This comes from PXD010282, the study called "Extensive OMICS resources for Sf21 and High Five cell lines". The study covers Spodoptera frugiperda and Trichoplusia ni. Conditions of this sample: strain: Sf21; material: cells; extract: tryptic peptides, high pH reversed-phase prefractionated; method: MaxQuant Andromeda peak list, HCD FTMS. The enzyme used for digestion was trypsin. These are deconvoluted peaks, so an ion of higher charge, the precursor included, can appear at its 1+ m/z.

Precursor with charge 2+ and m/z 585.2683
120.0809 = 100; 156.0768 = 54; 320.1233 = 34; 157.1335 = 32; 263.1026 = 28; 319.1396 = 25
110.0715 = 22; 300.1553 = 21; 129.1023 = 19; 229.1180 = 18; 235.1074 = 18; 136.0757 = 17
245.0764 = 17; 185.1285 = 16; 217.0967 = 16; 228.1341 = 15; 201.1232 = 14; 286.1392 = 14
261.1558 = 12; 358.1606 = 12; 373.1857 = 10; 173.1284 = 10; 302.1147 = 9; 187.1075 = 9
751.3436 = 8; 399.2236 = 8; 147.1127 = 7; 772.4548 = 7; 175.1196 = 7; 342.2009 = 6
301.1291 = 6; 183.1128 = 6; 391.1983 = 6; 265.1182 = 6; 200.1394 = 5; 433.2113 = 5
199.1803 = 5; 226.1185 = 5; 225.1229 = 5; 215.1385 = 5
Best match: FDGVTSMLYH
Estimated confidence: confident
Theoretical neutral mass: 1168.5223 Da
Intensity explained: 56%
Bonds covered: 5 of 9
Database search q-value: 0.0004
Stretches of unproven order: F1-D2, T5-L8
Peak labels:
- 110.0715: imm H
- 120.0809: imm F
- 136.0757: imm Y
- 156.0768: y1
- 173.1284: VT-CO internal
- 183.1128: VT-H2O internal
- 201.1232: VT internal
- 235.1074: a2
- 263.1026: b2
- 301.1291: y2-H2O
- 302.1147: b3-H2O
- 319.1396: y2
- 320.1233: b3
- 433.2113: TSML internal
- 751.3436: y6